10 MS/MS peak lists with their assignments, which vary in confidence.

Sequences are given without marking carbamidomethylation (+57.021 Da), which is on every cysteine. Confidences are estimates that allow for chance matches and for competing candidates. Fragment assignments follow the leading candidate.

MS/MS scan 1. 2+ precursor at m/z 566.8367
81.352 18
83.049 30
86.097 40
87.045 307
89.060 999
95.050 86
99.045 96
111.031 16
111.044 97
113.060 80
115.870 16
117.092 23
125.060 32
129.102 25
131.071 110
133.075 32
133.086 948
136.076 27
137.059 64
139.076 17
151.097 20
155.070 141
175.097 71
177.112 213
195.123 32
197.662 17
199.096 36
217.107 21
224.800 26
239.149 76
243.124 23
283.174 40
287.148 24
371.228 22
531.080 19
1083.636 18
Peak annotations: no assignments
Shortlist: none found

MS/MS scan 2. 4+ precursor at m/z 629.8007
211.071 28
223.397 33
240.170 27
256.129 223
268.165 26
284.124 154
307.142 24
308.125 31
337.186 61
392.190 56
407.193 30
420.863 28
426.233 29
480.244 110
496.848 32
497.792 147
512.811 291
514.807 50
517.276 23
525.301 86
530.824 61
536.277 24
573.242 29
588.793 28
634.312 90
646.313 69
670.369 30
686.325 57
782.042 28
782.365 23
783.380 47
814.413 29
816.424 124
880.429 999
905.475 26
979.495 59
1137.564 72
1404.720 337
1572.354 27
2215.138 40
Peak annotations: no assignments
Shortlist: none found

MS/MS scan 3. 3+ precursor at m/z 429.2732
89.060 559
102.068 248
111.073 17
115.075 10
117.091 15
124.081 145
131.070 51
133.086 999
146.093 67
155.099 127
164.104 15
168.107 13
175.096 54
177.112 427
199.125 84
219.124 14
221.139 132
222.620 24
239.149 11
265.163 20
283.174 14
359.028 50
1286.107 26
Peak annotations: no assignments
Shortlist: no reliable match

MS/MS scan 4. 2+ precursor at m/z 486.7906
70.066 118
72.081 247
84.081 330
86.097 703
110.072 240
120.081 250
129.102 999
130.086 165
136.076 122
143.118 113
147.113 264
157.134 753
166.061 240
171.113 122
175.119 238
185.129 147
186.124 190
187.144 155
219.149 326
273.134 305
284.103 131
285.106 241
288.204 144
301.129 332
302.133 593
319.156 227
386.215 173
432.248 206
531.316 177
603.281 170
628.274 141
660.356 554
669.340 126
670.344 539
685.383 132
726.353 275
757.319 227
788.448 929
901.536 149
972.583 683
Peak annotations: 147.113 is y1 +K; 319.156 is y3 +GD; 432.248 is y4 +L; 531.316 is y5 +V; 660.356 is y6 +E; 788.448 is y7 +K; 901.536 is y8 +L; 185.129 is b2 +AL; 129.102 is y1-H2O; 130.086 is y1-NH3; 302.133 is y3-NH3; 386.215 is y7-NH3^2+; 157.134 is a2; 143.118 is internal LG-CO; 171.113 is internal LG; 72.081 is imm. V; 84.081 is imm. K-NH3; 86.097 is imm. L/I
Shortlist:
#1 ALKEVLGDK (0.98)
Monoisotopic mass: 971.5651 Da | Precursor error: +1.5 ppm

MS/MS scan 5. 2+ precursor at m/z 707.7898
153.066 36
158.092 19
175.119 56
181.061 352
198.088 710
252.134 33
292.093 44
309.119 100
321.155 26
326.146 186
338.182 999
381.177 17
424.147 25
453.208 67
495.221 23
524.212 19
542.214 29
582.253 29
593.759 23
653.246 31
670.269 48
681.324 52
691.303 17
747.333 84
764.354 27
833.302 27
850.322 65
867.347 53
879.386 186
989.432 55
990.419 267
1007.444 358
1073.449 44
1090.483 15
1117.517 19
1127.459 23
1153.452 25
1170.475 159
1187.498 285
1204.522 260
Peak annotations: no assignments
Shortlist: no confident match

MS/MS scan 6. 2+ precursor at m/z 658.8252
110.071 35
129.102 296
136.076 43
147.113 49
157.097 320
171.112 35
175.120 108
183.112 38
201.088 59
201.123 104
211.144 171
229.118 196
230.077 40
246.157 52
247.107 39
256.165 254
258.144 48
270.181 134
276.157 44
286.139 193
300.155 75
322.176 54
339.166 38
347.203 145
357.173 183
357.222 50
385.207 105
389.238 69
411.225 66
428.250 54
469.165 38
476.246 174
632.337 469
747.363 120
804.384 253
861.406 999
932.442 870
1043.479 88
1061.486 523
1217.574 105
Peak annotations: no assignments
Shortlist: unassigned

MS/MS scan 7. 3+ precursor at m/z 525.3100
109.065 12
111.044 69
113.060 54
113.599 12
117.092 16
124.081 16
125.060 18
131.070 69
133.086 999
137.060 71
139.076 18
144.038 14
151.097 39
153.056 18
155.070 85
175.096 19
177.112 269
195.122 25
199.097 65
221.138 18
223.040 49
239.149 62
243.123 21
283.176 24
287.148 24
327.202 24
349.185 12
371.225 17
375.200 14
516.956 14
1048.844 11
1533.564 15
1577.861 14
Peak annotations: no assignments
Shortlist: unidentified

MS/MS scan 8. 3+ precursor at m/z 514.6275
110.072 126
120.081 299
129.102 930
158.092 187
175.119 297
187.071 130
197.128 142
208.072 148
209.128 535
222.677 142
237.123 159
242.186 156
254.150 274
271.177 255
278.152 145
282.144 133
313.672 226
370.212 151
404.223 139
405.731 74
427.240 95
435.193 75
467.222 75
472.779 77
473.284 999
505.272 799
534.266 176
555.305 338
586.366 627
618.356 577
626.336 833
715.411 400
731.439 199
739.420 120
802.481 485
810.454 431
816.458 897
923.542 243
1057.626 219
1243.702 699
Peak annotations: no assignments
Shortlist: no confident match

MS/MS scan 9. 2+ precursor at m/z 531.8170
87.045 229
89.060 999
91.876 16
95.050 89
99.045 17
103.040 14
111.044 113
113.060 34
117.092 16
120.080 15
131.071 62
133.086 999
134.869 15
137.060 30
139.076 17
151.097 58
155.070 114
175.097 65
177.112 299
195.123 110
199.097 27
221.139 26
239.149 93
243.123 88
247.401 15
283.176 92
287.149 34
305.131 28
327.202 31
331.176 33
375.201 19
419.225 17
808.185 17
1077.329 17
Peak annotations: no assignments
Shortlist: unidentified

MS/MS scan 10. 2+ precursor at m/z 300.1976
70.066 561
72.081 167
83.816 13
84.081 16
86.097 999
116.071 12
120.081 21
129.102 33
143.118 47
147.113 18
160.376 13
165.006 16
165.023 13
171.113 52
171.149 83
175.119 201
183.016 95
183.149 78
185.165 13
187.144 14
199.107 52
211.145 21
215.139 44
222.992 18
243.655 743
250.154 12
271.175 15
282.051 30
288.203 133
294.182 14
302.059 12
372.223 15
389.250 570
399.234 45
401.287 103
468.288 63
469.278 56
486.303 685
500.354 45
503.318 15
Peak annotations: no assignments
Shortlist: unassigned

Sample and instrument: Species: Verticillium dahliae JR2. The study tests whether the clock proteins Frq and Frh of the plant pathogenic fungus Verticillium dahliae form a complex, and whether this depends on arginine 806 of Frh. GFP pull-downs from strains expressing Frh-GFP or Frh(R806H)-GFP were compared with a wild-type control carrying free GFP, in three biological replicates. Protein digestion was performed with trypsin. Which instrument? Q Exactive HF. The peak lists were processed by MaxQuant, which moves fragments of known charge to their 1+ m/z.